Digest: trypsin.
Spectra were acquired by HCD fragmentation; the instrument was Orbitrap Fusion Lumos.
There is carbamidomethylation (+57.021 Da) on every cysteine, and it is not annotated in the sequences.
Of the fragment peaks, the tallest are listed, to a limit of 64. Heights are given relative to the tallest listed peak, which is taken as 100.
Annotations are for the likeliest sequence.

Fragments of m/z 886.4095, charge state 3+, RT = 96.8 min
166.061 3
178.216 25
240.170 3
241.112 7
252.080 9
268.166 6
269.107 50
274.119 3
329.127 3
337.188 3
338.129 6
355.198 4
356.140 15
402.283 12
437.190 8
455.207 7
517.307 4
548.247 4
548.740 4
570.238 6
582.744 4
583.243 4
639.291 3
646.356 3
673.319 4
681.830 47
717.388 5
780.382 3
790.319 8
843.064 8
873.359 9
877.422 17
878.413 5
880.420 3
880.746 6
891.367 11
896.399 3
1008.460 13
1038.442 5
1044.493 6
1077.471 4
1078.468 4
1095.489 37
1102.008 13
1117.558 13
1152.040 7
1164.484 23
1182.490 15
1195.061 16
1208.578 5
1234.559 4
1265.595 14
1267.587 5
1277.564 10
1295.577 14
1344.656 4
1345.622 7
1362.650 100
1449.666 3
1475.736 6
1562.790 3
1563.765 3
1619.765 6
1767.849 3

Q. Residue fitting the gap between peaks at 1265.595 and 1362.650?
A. Gap: 97.055 | Match: proline (P) | Residue mass: 97.053

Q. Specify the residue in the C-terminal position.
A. The residue is lysine (K).

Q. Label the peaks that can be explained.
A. 402.283 y3, 517.307 y4, 646.356 y5, 717.388 y6, 877.422 y7, 1008.460 y8, 1095.489 y9, 548.247 y9²⁺, 1208.578 y10, 1265.595 y11, 1362.650 y12, 681.830 y12²⁺, 1475.736 y13, 1044.493 y19²⁺, 1102.008 y20²⁺, 1195.061 y22²⁺, 269.107 b2, 356.140 b3, 455.207 b4, 570.238 b5, 790.319 b7, 891.367 b8, 1038.442 b9, 1182.490 b11, 1295.577 b12, 1449.666 b14, 1077.471 y9-H2O, 1078.468 y9-NH3, 1344.656 y12-H2O, 1345.622 y12-NH3, 673.319 y12-NH3²⁺, 338.129 b3-H2O, 437.190 b4-H2O, 873.359 b8-H2O, 1164.484 b11-H2O, 582.744 b11-H2O²⁺, 583.243 b11-NH3²⁺, 1277.564 b12-H2O, 639.291 b12-H2O²⁺, 241.112 a2, 1267.587 a12, 880.746 precursor-NH3³⁺, 268.166 int LPG, 355.198 int GSLP

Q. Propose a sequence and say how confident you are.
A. MHSVN[+0.9840]GYTFGSLPGLSMCAEDRVK (99%)

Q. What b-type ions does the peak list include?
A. b2, b3, b4, b5, b7, b8, b9, b11, b12 and b14.

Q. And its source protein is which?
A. Ceruloplasmin (CP, F7GFB4), residues 259 to 282 (not unique: other genes encoding it, 1).

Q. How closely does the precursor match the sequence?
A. Calculated m/z: 886.4101; error: -0.6 ppm.